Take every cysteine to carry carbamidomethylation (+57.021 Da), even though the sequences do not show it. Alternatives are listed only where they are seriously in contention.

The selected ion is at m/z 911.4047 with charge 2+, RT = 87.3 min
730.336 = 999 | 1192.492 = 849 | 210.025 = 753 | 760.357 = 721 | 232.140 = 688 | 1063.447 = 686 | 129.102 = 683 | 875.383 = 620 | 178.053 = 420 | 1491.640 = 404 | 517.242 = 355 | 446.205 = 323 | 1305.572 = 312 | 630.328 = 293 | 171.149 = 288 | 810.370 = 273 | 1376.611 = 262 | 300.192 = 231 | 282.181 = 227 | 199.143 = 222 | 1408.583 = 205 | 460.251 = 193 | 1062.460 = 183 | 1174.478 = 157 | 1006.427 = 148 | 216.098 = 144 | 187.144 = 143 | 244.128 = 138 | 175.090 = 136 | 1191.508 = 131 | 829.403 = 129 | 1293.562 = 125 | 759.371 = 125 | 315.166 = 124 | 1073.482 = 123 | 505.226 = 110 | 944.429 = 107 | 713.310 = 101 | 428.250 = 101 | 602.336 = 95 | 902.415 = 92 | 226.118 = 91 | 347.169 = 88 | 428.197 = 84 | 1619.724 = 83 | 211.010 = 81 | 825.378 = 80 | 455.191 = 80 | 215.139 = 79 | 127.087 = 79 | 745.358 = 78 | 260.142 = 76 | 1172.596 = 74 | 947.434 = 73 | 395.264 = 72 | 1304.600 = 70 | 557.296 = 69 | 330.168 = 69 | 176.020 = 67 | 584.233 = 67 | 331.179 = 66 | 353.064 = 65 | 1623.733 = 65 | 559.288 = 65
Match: AMKDAIEGMN[+0.9840]GQDLDGR
Match confidence: secure, 99%
Other contenders: none close
Formula: C72H120N22O29S2
Share of listed intensity explained: 54%
Cleavages seen: 12 of 16
Peak labels: 232.140 y2 | 347.169 y3 | 460.251 y4 | 760.357 y7 | 875.383 y8 | 1006.427 y9 | 1063.447 y10 | 1192.492 y11 | 1305.572 y12 | 1376.611 y13 | 1491.640 y14 | 1619.724 y15 | 810.370 y15++ | 331.179 b3 | 446.205 b4 | 517.242 b5 | 630.328 b6 | 759.371 b7 | 947.434 b9 | 1062.460 b10 | 1174.478 y11-H2O | 428.197 b4-H2O | 175.090 a2 | 602.336 a6 | 244.128 internal-KD | 260.142 internal-MK | 315.166 internal-KDA | 428.250 internal-KDAI

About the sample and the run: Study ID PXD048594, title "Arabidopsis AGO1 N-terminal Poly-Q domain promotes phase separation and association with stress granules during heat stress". This one is from Arabidopsis thaliana. Sample conditions: material: seedlings, GFP immunoprecipitate. The proteins had been digested by trypsin. Acquisition was done on Q Exactive Plus.